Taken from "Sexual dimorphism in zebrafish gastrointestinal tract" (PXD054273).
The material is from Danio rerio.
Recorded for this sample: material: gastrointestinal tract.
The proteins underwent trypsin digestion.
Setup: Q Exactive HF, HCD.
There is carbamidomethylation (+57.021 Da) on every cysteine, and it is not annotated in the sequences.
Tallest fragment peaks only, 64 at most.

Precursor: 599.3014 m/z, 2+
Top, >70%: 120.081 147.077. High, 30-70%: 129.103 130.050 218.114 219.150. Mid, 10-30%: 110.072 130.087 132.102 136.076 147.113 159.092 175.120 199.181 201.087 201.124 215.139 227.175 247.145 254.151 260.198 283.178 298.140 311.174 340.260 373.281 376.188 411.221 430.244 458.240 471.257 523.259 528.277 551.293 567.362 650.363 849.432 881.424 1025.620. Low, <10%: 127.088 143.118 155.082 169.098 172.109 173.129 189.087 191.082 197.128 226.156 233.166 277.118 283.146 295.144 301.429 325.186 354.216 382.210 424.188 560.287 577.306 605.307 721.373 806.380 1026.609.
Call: FVEFFGPGVAQ (99%)
PTMs: none
Intensity explained: 51%
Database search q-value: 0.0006
Protein's organism: Danio rerio
Measured neutral mass: 1196.588 Da
Peptide ends: one end was not made by the enzyme
Stretches of unproven order: F1-V2, P7-G8
Fragment ions: imm(F) at 120.08 | internal GP-CO at 127.09 | y1-NH3 at 130.05 | y1 at 147.08 | internal GP at 155.08 | y2-NH3 at 201.09 | y2 at 218.11 | a2 at 219.15 | b2 at 247.15 | internal PGV at 254.15 | internal EF at 277.12 | internal FF at 295.14 | internal GPGV at 311.17 | internal PGVA at 325.19 | b3 at 376.19 | internal EFF at 424.19 | y5 at 471.26 | b4 at 523.26 | y6 at 528.28 | b8 at 881.42